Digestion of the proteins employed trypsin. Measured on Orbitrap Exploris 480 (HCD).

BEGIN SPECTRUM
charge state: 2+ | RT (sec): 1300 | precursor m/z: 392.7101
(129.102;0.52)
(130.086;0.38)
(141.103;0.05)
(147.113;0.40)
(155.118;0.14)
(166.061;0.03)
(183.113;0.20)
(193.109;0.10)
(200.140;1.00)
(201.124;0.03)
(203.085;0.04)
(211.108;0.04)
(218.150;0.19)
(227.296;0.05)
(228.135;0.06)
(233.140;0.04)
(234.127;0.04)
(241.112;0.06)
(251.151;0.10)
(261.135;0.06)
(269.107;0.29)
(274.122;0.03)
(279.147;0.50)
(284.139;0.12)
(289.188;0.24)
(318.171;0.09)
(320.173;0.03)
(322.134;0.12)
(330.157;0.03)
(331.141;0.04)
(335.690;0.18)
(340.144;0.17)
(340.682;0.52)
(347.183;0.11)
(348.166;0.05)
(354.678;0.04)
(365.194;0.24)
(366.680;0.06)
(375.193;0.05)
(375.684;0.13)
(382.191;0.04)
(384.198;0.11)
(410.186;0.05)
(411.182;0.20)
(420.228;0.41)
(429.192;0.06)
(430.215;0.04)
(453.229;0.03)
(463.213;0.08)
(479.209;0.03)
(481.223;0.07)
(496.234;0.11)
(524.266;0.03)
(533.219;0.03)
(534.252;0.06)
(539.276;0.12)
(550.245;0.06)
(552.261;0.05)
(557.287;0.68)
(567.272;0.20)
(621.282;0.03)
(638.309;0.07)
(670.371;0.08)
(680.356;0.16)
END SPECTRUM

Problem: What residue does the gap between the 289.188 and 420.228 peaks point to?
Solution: The two peaks differ by 131.040; this matches methionine (M), residue mass 131.040.

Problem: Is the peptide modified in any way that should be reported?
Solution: Negative.

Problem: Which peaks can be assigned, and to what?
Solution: 147.113 = y1 +K | 218.150 = y2 +A | 289.188 = y3 +A | 420.228 = y4 +M | 557.287 = y5 +H | 279.147 = y5++ | 670.371 = y6 +L | 335.690 = y6++ | 228.135 = b2 +NL | 365.194 = b3 +H | 496.234 = b4 +M | 567.272 = b5 +A | 284.139 = b5++ | 638.309 = b6 +A | 129.102 = y1-H2O | 130.086 = y1-NH3 | 201.124 = y2-NH3 | 211.108 = b2-NH3 | 347.183 = b3-H2O | 348.166 = b3-NH3 | 479.209 = b4-NH3 | 550.245 = b5-NH3 | 621.282 = b6-NH3 | 200.140 = a2 | 539.276 = a5 | 384.198 = precursor-NH3++ | 203.085 = MA internal | 241.112 = HM-CO internal | 251.151 = LH internal | 269.107 = HM internal | 274.122 = MAA internal | 340.144 = HMA internal | 382.191 = LHM internal | 411.182 = HMAA internal | 453.229 = LHMA internal

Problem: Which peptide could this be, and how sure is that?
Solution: {"NLHMAAK": "99%"}

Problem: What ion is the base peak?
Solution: mz=200.140; ion=a2; description=the first 2 residues (NL), charge 1+, minus CO

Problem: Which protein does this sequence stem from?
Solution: Methylcrotonoyl-CoA carboxylase beta chain, mitochondrial (MCCB, Q9LDD8), residues 311 to 317; the same sequence is also encoded elsewhere (other genes: 1).